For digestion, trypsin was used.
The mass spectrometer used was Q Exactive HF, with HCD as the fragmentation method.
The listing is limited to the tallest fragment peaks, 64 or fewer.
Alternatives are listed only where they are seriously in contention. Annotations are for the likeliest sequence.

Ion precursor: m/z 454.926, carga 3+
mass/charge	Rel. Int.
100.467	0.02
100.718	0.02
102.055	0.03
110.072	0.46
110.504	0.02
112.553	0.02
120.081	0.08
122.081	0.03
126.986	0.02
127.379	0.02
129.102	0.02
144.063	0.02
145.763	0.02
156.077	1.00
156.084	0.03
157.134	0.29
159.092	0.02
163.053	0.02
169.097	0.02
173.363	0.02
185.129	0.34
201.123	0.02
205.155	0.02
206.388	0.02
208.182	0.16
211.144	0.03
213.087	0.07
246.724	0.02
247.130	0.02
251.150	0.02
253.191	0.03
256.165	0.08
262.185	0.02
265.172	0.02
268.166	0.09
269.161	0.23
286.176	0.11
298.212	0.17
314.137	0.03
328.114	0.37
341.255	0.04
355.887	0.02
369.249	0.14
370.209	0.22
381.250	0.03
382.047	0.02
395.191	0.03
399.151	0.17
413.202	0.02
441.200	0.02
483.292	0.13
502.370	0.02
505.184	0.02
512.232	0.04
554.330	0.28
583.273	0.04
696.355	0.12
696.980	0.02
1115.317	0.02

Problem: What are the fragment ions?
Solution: H immonium (110.07); y1 (156.08); a2 (157.13); int AP (169.10); b2 (185.13); int PD (213.09); y2-H2O (251.15); int AIA (256.17); int AIT-H2O (268.17); y2 (269.16); int AIT (286.18); b3 (298.21); int PDD (328.11); a4 (341.26); b4 (369.25); y3 (370.21); int APDD (399.15); int PDDI (441.20); y4 (483.29); int PDDIA (512.23); y5 (554.33); b7 (696.36)

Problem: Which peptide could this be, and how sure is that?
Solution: {"IAIAPDDIAITLH": 0.99}